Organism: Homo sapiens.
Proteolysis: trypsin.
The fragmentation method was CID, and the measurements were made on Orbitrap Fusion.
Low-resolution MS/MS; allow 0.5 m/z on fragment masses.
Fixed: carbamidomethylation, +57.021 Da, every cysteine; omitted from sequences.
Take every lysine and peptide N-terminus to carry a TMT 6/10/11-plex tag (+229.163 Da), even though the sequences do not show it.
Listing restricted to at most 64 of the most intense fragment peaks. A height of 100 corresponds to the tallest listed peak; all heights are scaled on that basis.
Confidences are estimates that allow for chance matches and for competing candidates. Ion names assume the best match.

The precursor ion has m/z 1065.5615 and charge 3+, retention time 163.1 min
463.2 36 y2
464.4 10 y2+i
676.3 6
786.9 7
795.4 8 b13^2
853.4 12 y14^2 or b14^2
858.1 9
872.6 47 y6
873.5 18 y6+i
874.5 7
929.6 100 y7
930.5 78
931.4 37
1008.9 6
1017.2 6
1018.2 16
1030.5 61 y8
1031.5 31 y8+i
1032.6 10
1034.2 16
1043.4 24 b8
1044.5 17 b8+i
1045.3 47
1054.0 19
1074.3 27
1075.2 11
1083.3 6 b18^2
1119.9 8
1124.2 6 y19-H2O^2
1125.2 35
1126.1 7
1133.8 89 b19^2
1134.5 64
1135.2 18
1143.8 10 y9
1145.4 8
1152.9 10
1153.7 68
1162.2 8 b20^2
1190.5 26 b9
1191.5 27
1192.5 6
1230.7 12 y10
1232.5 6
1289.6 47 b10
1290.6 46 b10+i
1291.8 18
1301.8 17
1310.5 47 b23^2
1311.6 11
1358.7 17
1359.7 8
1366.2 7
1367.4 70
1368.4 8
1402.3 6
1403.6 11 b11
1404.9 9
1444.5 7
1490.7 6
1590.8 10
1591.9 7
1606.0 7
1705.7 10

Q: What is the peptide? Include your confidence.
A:
- QGAACNVLFVNSVDMESLTGPQAISK (prob. 99%)

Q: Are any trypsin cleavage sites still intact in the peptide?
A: No.